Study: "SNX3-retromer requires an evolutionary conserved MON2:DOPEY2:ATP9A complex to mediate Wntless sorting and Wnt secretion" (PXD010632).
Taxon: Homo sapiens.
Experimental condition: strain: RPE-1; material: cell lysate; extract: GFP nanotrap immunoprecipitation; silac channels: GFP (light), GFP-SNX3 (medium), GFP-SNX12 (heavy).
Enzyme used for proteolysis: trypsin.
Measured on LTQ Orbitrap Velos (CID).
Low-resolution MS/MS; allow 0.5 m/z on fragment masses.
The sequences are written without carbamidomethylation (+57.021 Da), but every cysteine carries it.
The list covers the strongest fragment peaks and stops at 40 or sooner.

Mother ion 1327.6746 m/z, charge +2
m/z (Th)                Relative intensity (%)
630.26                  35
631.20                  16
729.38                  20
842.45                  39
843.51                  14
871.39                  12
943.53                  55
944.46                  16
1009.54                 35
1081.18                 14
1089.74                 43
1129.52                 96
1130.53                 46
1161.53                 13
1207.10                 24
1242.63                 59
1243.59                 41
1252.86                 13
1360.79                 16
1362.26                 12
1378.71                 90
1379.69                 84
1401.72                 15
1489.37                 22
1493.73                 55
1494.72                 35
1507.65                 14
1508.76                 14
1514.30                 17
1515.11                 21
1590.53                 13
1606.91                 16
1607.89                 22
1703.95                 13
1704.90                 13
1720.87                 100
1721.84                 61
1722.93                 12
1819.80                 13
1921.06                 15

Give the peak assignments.
630.26 (y5) | 729.38 (y6) | 842.45 (y7) | 943.53 (y8) | 1129.52 (y9) | 1242.63 (y10) | 1378.71 (y11) | 1493.73 (y12) | 1606.91 (y13) | 1720.87 (y14) | 1921.06 (y16) | 1009.54 (y17^2) | 1089.74 (y18^2) | 1207.10 (y20^2) | 1161.53 (b10) | 1360.79 (y11-18) | 1703.95 (y14-17) | 1507.65 (b13-18) | 631.20 (y5+i) | 843.51 (y7+i) | 944.46 (y8+i) | 1130.53 (y9+i) | 1243.59 (y10+i) | 1379.69 (y11+i) | 1494.72 (y12+i) | 1508.76 (b13-18+i) | 1704.90 (y14-17+i) | 1721.84 (y14+i)

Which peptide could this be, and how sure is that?
NQSFCPTVNLDK[+8.0142]LWTLVSEQTR[+10.0083] 0.99

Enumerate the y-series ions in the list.
y5, y6, y7, y8, y9, y10, y11, y12, y13, y14, y16, y17, y18 and y20.